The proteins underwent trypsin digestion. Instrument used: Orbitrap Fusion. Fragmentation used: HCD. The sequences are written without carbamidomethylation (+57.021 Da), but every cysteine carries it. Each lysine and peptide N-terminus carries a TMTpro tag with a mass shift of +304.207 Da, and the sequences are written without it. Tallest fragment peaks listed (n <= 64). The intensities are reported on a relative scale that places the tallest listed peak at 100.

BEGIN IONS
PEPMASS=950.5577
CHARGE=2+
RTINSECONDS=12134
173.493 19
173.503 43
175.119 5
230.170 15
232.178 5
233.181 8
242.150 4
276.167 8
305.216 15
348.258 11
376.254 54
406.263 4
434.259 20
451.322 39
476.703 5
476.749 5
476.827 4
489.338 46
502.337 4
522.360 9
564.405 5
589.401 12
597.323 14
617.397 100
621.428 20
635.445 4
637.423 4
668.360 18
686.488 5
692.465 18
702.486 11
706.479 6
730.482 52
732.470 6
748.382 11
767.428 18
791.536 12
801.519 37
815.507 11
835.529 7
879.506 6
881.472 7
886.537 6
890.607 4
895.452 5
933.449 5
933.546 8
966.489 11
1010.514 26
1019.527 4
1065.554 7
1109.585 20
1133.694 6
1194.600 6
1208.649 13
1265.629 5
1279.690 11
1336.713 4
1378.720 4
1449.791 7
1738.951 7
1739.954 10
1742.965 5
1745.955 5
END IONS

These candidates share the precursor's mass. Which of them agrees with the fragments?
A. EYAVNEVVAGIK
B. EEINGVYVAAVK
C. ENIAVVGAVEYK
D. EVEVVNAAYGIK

Candidate A. b and y ions matched to peaks: 18 for A, 9 for B, 3 for C and 7 for D.

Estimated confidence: confident
Ion assignments:
ion	m/z
int. AGI	242.150
tag ion	305.216
a1	406.263
b1	434.259
y1	451.322
y2	564.405
b2	597.323
y3	621.428
b3	668.360
y4	692.465
b4	767.428
y5	791.536
b5	881.472
y6	890.607
b6	1010.514
b7	1109.585
y8	1133.694
b8	1208.649
b9	1279.690
b10	1336.713
b11	1449.791
Likely also present: EQADFAVEALAK [z=2] - y2 522.360, y3 635.445, y4 706.479, b4 748.382, y5 835.529, b5 895.452, b6 966.489, b7 1065.554, b8 1194.600, b10 1378.720